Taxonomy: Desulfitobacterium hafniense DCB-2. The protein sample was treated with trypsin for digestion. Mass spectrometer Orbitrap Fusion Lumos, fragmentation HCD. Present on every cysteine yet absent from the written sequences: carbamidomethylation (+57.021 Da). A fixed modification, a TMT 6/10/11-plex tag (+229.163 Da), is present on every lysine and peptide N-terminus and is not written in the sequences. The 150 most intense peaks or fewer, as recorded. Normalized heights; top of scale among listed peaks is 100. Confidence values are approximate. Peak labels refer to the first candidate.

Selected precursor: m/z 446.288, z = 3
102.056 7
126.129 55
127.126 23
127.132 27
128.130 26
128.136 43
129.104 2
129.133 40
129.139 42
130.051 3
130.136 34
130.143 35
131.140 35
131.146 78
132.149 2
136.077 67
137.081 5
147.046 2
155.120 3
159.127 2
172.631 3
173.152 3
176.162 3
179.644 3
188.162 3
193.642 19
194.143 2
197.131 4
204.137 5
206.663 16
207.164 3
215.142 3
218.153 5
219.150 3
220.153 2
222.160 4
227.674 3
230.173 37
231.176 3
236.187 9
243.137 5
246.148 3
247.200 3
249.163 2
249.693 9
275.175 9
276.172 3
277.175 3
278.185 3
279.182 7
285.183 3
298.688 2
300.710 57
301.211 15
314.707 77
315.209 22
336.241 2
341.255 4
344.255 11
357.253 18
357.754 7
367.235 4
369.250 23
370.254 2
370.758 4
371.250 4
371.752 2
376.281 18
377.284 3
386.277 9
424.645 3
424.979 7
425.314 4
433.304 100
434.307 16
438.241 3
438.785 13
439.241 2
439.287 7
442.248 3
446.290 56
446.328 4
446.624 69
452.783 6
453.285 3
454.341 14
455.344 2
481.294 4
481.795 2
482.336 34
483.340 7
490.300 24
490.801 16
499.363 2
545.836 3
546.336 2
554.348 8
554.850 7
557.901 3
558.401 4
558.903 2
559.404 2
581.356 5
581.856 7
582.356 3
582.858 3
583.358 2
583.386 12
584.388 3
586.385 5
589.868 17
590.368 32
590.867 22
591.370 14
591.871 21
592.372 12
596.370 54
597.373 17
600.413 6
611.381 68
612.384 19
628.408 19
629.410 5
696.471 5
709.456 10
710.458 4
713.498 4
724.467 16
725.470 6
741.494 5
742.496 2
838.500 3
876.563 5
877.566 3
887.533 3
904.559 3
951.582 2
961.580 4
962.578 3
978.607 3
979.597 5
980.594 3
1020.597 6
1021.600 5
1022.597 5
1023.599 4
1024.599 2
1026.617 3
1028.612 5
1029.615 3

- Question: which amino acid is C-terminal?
  Lysine, written K.

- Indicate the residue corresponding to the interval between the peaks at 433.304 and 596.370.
  The gap equals 163.066 and corresponds to tyrosine (Y), which has a residue mass of 163.063.

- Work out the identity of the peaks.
  376.281 = y1 +K, 433.304 = y2 +G, 596.370 = y3 +Y, 298.688 = y3^2+, 709.456 = y4 +I, 838.500 = y5 +E, 951.582 = y6 +I, 386.277 = b1 +R, 193.642 = b1^2+, 499.363 = b2 +I, 628.408 = b3 +E, 314.707 = b3^2+, 741.494 = b4 +I, 371.250 = b4^2+, 904.559 = b5 +Y, 452.783 = b5^2+, 961.580 = b6 +G, 481.294 = b6^2+, 482.336 = b2-NH3, 611.381 = b3-NH3, 724.467 = b4-NH3, 887.533 = b5-NH3, 600.413 = a3, 713.498 = a4, 876.563 = a5, 446.290 = precursor^3+, 215.142 = int. IE-CO, 243.137 = int. IE, 102.056 = immonium E, 136.077 = immonium Y, 230.173 = intact tag, 126.129 = reporter, 127.126 = reporter, 127.132 = reporter, 128.130 = reporter, 128.136 = reporter, 129.133 = reporter, 129.139 = reporter, 130.136 = reporter, 130.143 = reporter, 131.140 = reporter, 131.146 = reporter, 132.149 = reporter isotope, 137.081 = immonium Y isotope, 194.143 = b1^2+ isotope, 231.176 = intact tag isotope, 315.209 = b3^2+ isotope, 371.752 = b4^2+ isotope, 377.284 = y1 isotope, 434.307 = y2 isotope, 446.624 = precursor^3+ isotope, 453.285 = b5^2+ isotope, 481.795 = b6^2+ isotope, 483.340 = b2-NH3 isotope, 597.373 = y3 isotope, 612.384 = b3-NH3 isotope, 629.410 = b3 isotope, 710.458 = y4 isotope, 725.470 = b4-NH3 isotope, 742.496 = b4 isotope, 877.566 = a5 isotope, 962.578 = b6 isotope

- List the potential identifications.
  RIEIYGK
Posterior probability: 99%
Alternative assignments: nothing close

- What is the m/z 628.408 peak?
  mz=628.408; ion=b3; description=the first 3 residues (RIE), charge 1+